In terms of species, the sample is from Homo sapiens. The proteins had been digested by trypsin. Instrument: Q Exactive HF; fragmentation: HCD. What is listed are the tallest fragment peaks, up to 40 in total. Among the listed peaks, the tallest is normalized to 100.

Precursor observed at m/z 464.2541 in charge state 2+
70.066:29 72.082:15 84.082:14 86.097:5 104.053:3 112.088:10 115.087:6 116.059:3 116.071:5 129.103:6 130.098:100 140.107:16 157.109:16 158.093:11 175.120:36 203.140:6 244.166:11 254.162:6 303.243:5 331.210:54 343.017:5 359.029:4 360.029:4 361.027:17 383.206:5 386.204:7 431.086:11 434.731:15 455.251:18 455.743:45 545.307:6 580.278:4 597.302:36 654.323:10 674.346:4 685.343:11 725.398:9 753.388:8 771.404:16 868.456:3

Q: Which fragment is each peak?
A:
70.066,imm(P)
72.082,imm(V)
112.088,imm(R-NH3)
157.109,y1-H2O
158.093,y1-NH3
175.120,y1
254.162,b2
331.210,y3
383.206,b3
386.204,y7++
455.251,prec-H2O++
455.743,prec-NH3++
545.307,y5
580.278,b5-NH3
597.302,b5
654.323,b6
674.346,y6
725.398,a7
753.388,b7
771.404,y7

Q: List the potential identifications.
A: RPEVDGVR [99%]

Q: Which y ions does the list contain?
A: y1, y3, y5, y6 and y7.

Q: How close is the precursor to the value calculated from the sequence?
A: The theoretical value, m/z 464.2540, yields a relative error of +0.3 ppm.